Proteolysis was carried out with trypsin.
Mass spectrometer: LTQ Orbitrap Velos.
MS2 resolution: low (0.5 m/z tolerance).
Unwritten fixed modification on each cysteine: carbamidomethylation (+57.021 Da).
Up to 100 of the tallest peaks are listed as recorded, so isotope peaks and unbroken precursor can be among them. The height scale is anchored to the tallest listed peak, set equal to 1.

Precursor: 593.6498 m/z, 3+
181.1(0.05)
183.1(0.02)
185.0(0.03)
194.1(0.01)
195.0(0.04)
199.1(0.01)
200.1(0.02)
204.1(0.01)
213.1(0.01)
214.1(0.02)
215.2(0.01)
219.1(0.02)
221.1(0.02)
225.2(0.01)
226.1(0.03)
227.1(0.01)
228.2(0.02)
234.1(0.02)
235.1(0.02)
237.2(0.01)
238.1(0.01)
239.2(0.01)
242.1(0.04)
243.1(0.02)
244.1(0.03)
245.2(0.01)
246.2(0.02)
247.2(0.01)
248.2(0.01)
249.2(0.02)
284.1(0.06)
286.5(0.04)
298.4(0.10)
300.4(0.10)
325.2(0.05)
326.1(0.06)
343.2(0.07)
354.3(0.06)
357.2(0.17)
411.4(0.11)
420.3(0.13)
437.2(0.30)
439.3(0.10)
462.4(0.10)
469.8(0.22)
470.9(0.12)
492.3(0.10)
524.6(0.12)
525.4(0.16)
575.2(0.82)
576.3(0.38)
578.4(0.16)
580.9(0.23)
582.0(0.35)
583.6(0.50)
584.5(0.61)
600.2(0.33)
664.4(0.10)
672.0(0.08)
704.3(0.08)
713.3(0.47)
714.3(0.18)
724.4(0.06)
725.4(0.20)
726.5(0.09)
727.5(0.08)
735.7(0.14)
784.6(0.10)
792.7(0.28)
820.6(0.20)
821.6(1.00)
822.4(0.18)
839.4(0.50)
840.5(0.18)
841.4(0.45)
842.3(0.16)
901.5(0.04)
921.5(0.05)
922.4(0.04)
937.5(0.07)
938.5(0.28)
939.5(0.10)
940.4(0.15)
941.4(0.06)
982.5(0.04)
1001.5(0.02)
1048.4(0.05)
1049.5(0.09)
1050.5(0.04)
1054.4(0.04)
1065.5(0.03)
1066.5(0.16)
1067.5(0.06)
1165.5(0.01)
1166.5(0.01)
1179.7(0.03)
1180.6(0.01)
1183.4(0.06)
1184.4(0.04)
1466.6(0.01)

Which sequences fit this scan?
HGNQYIQVNEPWK(+4)R(+6)
Match confidence: 99%

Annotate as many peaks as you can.
- y1, 181.1
- y5, 725.4
- y6, 839.4
- y6++, 420.3
- y7, 938.5
- y7++, 469.8
- y8, 1066.5
- y9, 1179.7
- y10++, 672.0
- y11++, 735.7
- y12++, 792.7
- y13++, 821.6
- b2, 195.0
- b4, 437.2
- b5, 600.2
- b6, 713.3
- b6++, 357.2
- b7, 841.4
- b8, 940.4
- b9, 1054.4
- b10, 1183.4
- y4-H2O, 578.4
- y7-NH3, 921.5
- b6 M+1, 714.3
- y5 M+1, 726.5
- y6 M+1, 840.5
- b7 M+1, 842.3
- y7 M+1, 939.5
- b8 M+1, 941.4
- y8 M+1, 1067.5
- y9 M+1, 1180.6
- b10 M+1, 1184.4

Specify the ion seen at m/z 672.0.
m/z 672.0 is identified as y10++, representing the last 10 residues (YIQVNEPWKR), charge 2+.

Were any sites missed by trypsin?
No site was missed.

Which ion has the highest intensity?
The peak at m/z 821.6 is y13++: the last 13 residues (GNQYIQVNEPWKR), charge 2+.